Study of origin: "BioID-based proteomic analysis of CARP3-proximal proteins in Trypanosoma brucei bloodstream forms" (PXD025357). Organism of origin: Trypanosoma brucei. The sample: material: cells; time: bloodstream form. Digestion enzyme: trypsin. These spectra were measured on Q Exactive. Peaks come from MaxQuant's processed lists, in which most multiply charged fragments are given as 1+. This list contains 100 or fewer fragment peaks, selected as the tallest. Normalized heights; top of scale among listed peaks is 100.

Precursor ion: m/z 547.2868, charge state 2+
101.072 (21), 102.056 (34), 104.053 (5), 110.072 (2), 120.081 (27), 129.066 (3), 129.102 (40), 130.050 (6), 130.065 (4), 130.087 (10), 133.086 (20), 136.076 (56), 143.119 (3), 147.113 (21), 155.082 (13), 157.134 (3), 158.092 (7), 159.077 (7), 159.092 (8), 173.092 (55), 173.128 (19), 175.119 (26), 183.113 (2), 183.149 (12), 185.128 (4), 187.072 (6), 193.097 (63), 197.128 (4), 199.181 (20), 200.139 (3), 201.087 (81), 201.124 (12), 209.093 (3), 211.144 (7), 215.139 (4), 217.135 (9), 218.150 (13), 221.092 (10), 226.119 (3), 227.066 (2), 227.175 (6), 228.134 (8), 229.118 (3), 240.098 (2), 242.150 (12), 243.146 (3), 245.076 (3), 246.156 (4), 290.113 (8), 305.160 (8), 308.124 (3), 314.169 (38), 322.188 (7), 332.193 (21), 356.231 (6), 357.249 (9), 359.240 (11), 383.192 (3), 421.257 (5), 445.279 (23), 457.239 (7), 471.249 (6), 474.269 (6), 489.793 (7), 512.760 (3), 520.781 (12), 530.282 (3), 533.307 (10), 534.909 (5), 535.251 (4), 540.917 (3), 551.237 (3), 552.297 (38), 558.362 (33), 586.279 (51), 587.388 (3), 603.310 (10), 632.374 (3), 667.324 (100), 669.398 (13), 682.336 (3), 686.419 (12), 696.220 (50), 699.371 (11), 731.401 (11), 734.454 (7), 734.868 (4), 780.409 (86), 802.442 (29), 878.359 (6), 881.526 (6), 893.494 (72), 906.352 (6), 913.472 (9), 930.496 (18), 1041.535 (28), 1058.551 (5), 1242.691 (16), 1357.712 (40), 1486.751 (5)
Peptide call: AELLDMVFR (confidence 0.99)
Mods: none; Elemental formula: C49H80N12O14S; Theoretical neutral mass: 1092.5638 Da; Precursor error: -4.3 ppm; Backbone bonds with an ion: 7 of 8; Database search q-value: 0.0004; Organism: Trypanosoma brucei; Observed mass: 1092.559 Da
Assignments: y1 (175.119), y2 (322.188), y3 (421.257), y4 (552.297), y5 (667.324), y6 (780.409), y7 (893.494), b2 (201.087), b3 (314.169), y1-17 (158.092), y2-17 (305.160), a2 (173.092), internal ELLD (471.249), immonium E (102.056), immonium M (104.053), immonium F (120.081)